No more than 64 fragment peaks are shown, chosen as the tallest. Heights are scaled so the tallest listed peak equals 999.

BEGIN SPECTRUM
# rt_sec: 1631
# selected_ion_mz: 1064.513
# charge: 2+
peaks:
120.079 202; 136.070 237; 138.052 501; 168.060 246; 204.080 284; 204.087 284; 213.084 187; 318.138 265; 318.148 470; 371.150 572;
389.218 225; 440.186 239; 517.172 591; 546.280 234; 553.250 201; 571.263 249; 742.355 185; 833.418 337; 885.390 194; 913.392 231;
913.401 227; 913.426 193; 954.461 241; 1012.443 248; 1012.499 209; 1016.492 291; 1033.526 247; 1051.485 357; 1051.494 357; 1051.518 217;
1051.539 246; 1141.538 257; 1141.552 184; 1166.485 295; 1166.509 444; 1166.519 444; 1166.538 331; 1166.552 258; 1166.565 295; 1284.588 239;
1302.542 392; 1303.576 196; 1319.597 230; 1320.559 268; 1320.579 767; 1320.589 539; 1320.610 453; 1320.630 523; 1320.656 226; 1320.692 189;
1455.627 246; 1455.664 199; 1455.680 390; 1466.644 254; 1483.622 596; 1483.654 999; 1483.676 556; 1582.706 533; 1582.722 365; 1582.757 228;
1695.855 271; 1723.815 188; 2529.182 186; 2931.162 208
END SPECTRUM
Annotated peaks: 213.084 b2, 318.148 int(PGY), 371.150 b4, 440.186 b5-H2O, 546.280 y5, 553.250 b6-H2O, 571.263 b6, 742.355 b14^2+, 1166.519 b11, 1302.542 b13-H2O, 1303.576 b13-NH3, 1320.589 b13, 1455.664 a14, 1466.644 b14-NH3, 1483.654 b14, 1582.722 b15, 1695.855 b16
Proposed sequence: DPGTSIKYSCNPGYVLVGEE (confidence 90%)
Modifications: none
Theoretical neutral mass: 2126.9830 Da
Protein: Complement receptor type 2 (CR2, P20023)
Observed mass: 2127.011 Da
Order not fixed by the main ion series: D1-P2, G3-T4, S5-I6, K7-N11, P12-G13, V17-E20

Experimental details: The specimen is from Homo sapiens. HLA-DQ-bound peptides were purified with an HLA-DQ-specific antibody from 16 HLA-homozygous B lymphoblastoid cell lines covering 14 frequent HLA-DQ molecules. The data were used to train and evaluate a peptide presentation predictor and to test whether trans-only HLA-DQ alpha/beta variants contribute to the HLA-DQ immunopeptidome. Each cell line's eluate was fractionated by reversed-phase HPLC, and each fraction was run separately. The sample: run type: fraction series; strain: IHW09060; material: HLA-homozygous B lymphoblastoid cells; medium: RPMI with 15% fetal bovine serum and sodium pyruvate; extract: HLA-DQ-bound peptides (SPVL3 antibody affinity eluate); fraction: RP-HPLC fraction 22. Peptides analyzed as is, no protease digest. MS/MS acquired on TripleTOF 5600.